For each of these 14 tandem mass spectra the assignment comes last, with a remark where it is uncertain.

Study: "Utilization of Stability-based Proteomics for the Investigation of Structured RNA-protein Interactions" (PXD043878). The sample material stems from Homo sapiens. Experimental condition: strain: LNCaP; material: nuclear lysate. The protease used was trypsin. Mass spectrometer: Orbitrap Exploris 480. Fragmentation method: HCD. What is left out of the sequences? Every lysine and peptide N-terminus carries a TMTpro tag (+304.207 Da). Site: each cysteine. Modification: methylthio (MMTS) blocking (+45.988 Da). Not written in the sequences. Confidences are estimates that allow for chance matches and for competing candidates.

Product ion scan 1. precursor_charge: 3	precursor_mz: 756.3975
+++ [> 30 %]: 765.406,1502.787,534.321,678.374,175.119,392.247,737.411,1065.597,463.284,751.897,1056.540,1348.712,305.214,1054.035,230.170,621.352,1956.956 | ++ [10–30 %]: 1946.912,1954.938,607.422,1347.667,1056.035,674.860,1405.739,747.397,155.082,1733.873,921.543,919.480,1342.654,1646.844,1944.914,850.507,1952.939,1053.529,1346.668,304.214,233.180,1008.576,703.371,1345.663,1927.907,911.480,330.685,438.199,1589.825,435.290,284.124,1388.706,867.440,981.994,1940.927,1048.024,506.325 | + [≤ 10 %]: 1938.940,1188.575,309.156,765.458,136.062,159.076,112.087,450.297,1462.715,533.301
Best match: SAASGSPGPGEGSAGGEKR
Probability correct: 0.99
What each peak is: 175.12 y1+ | 607.42 y2+ | 304.21 y2++ | 850.51 y5+ | 921.54 y6+ | 1008.58 y7+ | 1065.60 y8+ | 533.30 y8++ | 1348.71 y11+ | 674.86 y11++ | 1405.74 y12+ | 703.37 y12++ | 1502.79 y13+ | 751.90 y13++ | 1589.83 y14+ | 1646.84 y15+ | 1733.87 y16+ | 867.44 y16++ | 392.25 b1+ | 463.28 b2+ | 534.32 b3+ | 621.35 b4+ | 678.37 b5+ | 765.41 b6+ | 919.48 b8+ | 1388.71 y12-NH3+ | 747.40 b6-H2O+ | 435.29 a2+ | 506.33 a3+ | 737.41 a6+ | 155.08 internal-PG | 159.08 internal-AS | 284.12 internal-PGE | 309.16 internal-PGPG | 438.20 internal-PGPGE | 112.09 imm R-NH3 | 305.21 intact tag

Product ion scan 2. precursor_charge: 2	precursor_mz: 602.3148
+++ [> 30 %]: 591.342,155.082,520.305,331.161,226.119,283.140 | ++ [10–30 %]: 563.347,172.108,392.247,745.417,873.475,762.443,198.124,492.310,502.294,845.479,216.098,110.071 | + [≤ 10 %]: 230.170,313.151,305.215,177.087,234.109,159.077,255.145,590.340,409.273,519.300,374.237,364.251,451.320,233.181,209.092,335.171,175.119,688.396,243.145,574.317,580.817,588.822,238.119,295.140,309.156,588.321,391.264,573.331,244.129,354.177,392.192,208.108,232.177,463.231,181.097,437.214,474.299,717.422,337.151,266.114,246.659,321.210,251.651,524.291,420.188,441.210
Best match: SQAPGQPGAS
Probability correct: 0.99
What each peak is: 177.09 y2+ | 234.11 y3+ | 331.16 y4+ | 392.25 b1+ | 520.31 b2+ | 591.34 b3+ | 688.40 b4+ | 745.42 b5+ | 873.48 b6+ | 159.08 y2-H2O+ | 216.10 y3-H2O+ | 313.15 y4-H2O+ | 441.21 y5-H2O+ | 502.29 b2-H2O+ | 573.33 b3-H2O+ | 574.32 b3-NH3+ | 364.25 a1+ | 492.31 a2+ | 563.35 a3+ | 717.42 a5+ | 845.48 a6+ | 155.08 internal-PG | 198.12 internal-QP-CO | 226.12 internal-QP | 283.14 internal-PGQ | 354.18 internal-QAPG | 437.21 internal-PGQPG | 305.22 intact tag

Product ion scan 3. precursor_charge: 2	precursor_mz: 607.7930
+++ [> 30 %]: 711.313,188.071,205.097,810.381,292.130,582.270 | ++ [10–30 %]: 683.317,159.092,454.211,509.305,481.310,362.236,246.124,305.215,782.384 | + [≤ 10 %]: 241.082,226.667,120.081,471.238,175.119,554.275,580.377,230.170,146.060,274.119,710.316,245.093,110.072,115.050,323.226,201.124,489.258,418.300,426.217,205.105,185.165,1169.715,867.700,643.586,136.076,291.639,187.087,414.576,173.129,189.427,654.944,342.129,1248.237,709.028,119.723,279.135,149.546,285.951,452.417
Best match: CQEVISW
Probability correct: 0.99
What each peak is: 205.10 y1+ | 292.13 y2+ | 454.21 b1+ | 582.27 b2+ | 711.31 b3+ | 810.38 b4+ | 187.09 y1-H2O+ | 274.12 y2-H2O+ | 426.22 a1+ | 554.28 a2+ | 683.32 a3+ | 782.38 a4+ | 173.13 internal-IS-CO | 201.12 internal-IS | 159.09 imm W | 305.22 intact tag

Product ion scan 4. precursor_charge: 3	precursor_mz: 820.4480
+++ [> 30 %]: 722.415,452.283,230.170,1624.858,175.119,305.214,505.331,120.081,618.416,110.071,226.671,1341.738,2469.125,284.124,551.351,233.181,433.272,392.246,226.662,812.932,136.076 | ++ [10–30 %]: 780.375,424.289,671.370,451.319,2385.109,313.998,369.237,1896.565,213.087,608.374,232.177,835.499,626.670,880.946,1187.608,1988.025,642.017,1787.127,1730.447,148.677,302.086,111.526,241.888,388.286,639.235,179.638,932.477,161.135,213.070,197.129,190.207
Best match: FVGNLPADITEDEFKR
Probability correct: 0.90
What each peak is: 175.12 y1+ | 1341.74 y8+ | 671.37 y8++ | 1624.86 y11+ | 812.93 y11++ | 452.28 b1+ | 551.35 b2+ | 608.37 b3+ | 722.42 b4+ | 835.50 b5+ | 369.24 y3-NH3++ | 433.27 y4-H2O++ | 424.29 a1+ | 284.12 internal-PAD | 120.08 imm F | 305.21 intact tag

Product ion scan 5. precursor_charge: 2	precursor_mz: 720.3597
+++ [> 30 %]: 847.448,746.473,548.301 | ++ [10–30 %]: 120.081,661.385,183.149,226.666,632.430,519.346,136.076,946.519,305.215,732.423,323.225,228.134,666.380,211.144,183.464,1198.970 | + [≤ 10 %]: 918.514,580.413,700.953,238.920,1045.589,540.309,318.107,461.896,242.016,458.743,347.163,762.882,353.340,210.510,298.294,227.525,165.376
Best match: QDLADVVQVC
Probability correct: 0.99
What each peak is: 548.30 b2+ | 661.39 b3+ | 732.42 b4+ | 847.45 b5+ | 946.52 b6+ | 1045.59 b7+ | 305.22 intact tag

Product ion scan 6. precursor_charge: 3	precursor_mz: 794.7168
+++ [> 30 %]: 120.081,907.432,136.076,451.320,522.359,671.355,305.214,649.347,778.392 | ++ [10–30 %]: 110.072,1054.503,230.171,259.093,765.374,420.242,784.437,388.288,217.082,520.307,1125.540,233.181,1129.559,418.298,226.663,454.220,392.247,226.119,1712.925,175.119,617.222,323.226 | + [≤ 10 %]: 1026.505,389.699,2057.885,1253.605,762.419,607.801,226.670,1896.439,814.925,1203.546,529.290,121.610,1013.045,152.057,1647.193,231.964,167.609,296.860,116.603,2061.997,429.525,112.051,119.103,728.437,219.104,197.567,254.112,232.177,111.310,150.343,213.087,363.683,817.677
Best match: SQEEEFAQSEELCAK
Probability correct: 0.99
What each peak is: 451.32 y1+ | 522.36 y2+ | 671.36 y3+ | 784.44 y4+ | 1129.56 y7+ | 392.25 b1+ | 520.31 b2+ | 649.35 b3+ | 778.39 b4+ | 907.43 b5+ | 1054.50 b6+ | 1125.54 b7+ | 1253.61 b8+ | 1026.51 a6+ | 217.08 internal-SE | 259.09 internal-EE | 120.08 imm F | 305.21 intact tag

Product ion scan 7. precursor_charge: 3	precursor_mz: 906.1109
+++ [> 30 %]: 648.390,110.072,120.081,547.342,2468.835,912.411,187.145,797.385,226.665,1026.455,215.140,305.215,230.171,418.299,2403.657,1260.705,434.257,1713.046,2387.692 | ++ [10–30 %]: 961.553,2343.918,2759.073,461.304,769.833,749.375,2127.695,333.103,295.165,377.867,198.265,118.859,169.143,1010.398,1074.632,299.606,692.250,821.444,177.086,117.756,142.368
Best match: EITCDNFDETVKDGVTLY
Probability correct: 0.90
What each peak is: 295.17 y2+ | 434.26 b1+ | 547.34 b2+ | 648.39 b3+ | 797.39 b4+ | 912.41 b5+ | 1026.46 b6+ | 120.08 imm F | 305.22 intact tag

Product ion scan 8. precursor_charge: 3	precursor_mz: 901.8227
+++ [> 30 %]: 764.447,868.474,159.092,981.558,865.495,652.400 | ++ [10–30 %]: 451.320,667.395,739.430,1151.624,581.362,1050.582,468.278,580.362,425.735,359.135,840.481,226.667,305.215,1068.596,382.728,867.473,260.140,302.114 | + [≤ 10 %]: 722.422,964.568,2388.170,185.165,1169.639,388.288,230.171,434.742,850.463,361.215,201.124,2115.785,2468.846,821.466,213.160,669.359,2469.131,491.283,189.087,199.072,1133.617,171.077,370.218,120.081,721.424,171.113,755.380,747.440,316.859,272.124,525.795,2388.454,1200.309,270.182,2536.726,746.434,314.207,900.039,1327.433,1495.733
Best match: YLASEISTWDGVIVTPSEK
Probability correct: 0.99
What each peak is: 451.32 y1+ | 580.36 y2+ | 667.40 y3+ | 764.45 y4+ | 382.73 y4++ | 865.50 y5+ | 964.57 y6+ | 468.28 b1+ | 581.36 b2+ | 652.40 b3+ | 739.43 b4+ | 868.47 b5+ | 981.56 b6+ | 1068.60 b7+ | 1169.64 b8+ | 746.43 y4-H2O+ | 721.42 b4-H2O+ | 850.46 b5-H2O+ | 1050.58 b7-H2O+ | 1151.62 b8-H2O+ | 840.48 a5+ | 171.08 internal-ST-H2O | 185.17 internal-VI-CO | 189.09 internal-ST | 201.12 internal-IS | 213.16 internal-VI | 270.18 internal-GVI | 272.12 internal-DGV | 302.11 internal-WD | 314.21 internal-IVT | 359.14 internal-WDG | 159.09 imm W | 305.22 intact tag

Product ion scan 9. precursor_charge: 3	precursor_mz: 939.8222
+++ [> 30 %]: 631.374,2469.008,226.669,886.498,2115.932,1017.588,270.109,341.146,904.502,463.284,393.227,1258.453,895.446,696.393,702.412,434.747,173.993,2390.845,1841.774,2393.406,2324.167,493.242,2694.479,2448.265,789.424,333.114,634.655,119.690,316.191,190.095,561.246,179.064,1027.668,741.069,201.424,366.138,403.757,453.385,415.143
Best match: TGPAATTLPDGAAAESLVESSEVAVIG
Probability correct: 0.60
Other possibilities: something unlisted [0.40]
What each peak is: 463.28 b2+ | 631.37 b4+ | 702.41 b5+ | 904.50 b7+ | 1017.59 b8+ | 886.50 b7-H2O+ | 270.11 internal-PDG | 341.15 internal-PDGA

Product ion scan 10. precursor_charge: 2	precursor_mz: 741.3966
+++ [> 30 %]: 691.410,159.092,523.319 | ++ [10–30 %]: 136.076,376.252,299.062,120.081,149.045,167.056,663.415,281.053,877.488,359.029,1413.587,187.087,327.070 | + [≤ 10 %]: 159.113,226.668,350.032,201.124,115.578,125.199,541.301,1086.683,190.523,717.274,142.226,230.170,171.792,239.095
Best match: AFPAWADTSVL
Probability correct: 0.55
Other possibilities: something unlisted [0.45]
What each peak is: 376.25 b1+ | 523.32 b2+ | 691.41 b4+ | 877.49 b5+ | 663.42 a4+ | 120.08 imm F | 159.09 imm W

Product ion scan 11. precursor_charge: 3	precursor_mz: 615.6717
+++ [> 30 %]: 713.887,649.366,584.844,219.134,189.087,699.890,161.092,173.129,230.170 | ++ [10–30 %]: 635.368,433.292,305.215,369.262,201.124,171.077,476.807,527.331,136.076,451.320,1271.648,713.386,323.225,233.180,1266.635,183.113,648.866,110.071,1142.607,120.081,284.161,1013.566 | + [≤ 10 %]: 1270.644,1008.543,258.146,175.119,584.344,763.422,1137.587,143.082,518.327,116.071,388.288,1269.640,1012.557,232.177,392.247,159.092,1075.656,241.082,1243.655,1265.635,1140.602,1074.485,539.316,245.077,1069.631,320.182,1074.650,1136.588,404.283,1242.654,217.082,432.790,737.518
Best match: KQSTDEEVTSL
Probability correct: 0.99
What each peak is: 219.13 y2+ | 320.18 y3+ | 737.52 b1+ | 369.26 b1++ | 433.29 b2++ | 476.81 b3++ | 527.33 b4++ | 584.84 b5++ | 649.37 b6++ | 713.89 b7++ | 763.42 b8++ | 201.12 y2-H2O+ | 518.33 b4-H2O++ | 161.09 internal-ST-CO | 171.08 internal-ST-H2O | 189.09 internal-ST | 217.08 internal-TD | 245.08 internal-DE | 305.22 intact tag

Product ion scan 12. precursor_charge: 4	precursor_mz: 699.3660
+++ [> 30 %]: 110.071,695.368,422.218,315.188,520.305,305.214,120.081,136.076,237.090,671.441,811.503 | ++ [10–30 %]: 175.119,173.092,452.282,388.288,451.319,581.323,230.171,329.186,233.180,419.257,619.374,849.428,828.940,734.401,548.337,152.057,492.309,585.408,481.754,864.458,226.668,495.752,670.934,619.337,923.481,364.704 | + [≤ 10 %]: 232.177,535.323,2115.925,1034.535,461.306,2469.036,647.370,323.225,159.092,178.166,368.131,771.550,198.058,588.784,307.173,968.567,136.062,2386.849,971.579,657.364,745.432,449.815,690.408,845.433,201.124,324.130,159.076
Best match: NTHADFADECPKPELLAIR
Probability correct: 0.99
What each peak is: 175.12 y1+ | 585.41 y5+ | 811.50 y7+ | 670.93 y9++ | 745.43 y10++ | 419.26 b1+ | 520.31 b2+ | 657.36 b3+ | 329.19 b3++ | 364.70 b4++ | 422.22 b5++ | 495.75 b6++ | 588.78 b8++ | 492.31 a2+ | 324.13 internal-HAD | 110.07 imm H | 120.08 imm F | 305.21 intact tag

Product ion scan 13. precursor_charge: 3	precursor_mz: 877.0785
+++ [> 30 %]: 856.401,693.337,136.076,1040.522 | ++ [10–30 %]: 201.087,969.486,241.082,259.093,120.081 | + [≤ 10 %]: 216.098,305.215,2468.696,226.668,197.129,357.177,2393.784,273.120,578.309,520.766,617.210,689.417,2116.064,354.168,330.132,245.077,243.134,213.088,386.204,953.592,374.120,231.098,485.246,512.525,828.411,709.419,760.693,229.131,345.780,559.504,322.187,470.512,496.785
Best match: TGDDYIAIGADEEELGSQIEEA
Probability correct: 0.60
Other possibilities: something unlisted [0.40]
What each peak is: 578.31 b3+ | 693.34 b4+ | 856.40 b5+ | 969.49 b6+ | 1040.52 b7+ | 201.09 y2-H2O+ | 330.13 y3-H2O+ | 828.41 y8-H2O+ | 216.10 internal-SQ | 231.10 internal-EE-CO | 241.08 internal-EE-H2O | 243.13 internal-EL | 245.08 internal-DE | 259.09 internal-EE | 273.12 internal-GSQ | 357.18 internal-IGAD | 374.12 internal-DEE | 386.20 internal-LGSQ | 136.08 imm Y | 305.22 intact tag

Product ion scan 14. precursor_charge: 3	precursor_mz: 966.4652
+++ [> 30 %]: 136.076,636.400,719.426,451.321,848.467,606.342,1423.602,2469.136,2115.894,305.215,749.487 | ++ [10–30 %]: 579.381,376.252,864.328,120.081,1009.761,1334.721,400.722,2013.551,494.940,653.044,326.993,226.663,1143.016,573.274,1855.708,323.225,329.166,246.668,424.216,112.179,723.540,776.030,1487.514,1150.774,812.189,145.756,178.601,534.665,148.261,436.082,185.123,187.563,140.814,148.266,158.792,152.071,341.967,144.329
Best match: ATELEDDDDDYSSSTSLLGQK
Probability correct: 0.90
What each peak is: 451.32 y1+ | 579.38 y2+ | 636.40 y3+ | 749.49 y4+ | 376.25 b1+ | 606.34 b3+ | 719.43 b4+ | 848.47 b5+ | 1423.60 b10+ | 136.08 imm Y | 305.22 intact tag